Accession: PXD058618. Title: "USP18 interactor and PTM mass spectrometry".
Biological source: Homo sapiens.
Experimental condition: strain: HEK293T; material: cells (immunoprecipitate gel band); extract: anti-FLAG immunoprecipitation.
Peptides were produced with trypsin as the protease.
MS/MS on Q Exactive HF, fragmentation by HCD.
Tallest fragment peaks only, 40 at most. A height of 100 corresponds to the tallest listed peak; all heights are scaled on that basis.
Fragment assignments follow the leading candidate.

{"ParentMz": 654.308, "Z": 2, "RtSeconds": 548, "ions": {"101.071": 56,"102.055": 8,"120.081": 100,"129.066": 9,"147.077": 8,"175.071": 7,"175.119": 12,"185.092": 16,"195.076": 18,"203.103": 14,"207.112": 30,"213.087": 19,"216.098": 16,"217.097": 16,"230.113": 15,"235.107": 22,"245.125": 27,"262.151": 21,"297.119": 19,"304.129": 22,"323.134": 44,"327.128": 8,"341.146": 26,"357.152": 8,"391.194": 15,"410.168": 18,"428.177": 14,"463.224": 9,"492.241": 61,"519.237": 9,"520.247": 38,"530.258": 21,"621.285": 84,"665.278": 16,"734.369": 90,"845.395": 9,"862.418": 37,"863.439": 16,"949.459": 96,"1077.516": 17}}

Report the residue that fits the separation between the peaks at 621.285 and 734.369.
The gap comes to 113.084. The residue that fits is leucine or isoleucine (L/I), residue mass 113.084.

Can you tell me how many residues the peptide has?
Residues: 11.

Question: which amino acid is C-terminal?
Serine [S].

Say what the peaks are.
y2 262.151 | y3 391.194 | y4 492.241 | y5 621.285 | y6 734.369 | y8 949.459 | y9 1077.516 | y2-NH3 245.125 | y7-NH3 845.395 | y9-H2O 2+ 530.258 | b2-H2O 213.087 | b3-H2O 341.146 | b4-H2O 428.177 | a1 102.055 | a2 203.103 | int QS 216.098 | int TQ 230.113 | immonium Q 101.071

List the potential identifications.
ETQSQLETERS
Confidence: 99%

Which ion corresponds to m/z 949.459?
m/z 949.459 corresponds to y8, i.e. the last 8 residues (SQLETERS), charge 1+.